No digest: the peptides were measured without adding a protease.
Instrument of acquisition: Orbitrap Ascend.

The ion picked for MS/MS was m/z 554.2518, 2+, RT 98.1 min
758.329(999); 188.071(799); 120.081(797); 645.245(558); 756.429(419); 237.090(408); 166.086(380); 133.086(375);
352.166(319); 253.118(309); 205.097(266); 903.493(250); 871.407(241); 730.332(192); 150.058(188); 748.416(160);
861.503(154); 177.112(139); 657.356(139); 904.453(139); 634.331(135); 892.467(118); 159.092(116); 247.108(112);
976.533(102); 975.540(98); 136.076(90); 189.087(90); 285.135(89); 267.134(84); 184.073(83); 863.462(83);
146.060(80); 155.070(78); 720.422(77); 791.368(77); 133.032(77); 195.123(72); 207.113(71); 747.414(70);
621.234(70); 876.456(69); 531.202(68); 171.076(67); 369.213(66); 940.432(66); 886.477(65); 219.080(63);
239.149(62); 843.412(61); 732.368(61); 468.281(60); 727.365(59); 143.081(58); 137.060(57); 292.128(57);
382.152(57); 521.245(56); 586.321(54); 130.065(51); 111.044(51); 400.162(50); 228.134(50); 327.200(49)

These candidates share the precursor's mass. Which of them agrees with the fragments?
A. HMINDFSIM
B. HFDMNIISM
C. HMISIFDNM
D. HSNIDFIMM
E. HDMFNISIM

Answer: B

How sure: near certain, 99%
What each peak is:
y1+ +M 150.058
y2+ +S 237.090
b2+ +HF 285.135
b3+ +D 400.162
b4+ +M 531.202
b5+ +N 645.245
b6+ +I 758.329
b7+ +I 871.407
y2-H2O+ 219.080
b3-H2O+ 382.152
b8-H2O+ 940.432
a6+ 730.332
immonium F 120.081
Probably mixed in: KETNIAVFW, 2+, precursor 554.30. Ions: y1+ 205.097, y2+ 352.166, b5+ 586.321, b6+ 657.356, b7+ 756.429, b8+ 903.493